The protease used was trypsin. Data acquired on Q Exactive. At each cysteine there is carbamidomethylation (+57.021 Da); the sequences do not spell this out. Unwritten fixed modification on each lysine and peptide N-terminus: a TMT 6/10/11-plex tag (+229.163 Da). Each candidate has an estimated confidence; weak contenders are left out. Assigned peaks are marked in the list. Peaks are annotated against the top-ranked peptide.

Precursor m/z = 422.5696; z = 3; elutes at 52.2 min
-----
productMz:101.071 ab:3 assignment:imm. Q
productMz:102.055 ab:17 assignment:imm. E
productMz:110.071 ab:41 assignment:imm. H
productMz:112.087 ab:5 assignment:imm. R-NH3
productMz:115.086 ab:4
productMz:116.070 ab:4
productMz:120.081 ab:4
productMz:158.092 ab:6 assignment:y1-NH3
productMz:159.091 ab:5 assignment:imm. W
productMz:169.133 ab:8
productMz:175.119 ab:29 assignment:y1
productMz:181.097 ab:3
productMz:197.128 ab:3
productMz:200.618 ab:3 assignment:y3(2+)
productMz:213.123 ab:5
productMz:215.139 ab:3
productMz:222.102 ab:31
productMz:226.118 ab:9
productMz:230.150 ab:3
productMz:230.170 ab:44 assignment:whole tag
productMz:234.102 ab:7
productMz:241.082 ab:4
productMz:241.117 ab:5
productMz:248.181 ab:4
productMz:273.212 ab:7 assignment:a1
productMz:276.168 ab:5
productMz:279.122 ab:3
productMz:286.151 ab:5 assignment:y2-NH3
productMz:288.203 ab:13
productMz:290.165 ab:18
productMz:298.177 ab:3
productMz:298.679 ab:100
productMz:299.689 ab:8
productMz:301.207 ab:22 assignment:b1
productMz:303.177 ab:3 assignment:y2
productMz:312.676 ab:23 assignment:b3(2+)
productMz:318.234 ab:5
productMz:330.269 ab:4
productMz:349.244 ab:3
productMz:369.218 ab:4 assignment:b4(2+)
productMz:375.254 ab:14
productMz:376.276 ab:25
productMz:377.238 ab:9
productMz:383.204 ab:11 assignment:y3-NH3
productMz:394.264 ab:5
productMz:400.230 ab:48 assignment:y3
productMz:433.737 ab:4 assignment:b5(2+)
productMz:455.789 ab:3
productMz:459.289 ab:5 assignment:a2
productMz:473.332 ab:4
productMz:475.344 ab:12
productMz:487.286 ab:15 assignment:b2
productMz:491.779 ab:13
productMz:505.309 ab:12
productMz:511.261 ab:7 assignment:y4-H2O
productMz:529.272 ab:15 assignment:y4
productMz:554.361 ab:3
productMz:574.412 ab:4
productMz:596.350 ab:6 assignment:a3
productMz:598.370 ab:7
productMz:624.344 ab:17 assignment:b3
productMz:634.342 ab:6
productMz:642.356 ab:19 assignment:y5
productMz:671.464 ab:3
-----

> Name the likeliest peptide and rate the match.
* AWHLEPQR	0.99

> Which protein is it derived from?
Plasma kallikrein (KLKB1, A0A8C0NP43), residues 695 to 702.

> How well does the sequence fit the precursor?
The m/z calculates to 422.5699, so the error is -0.8 ppm.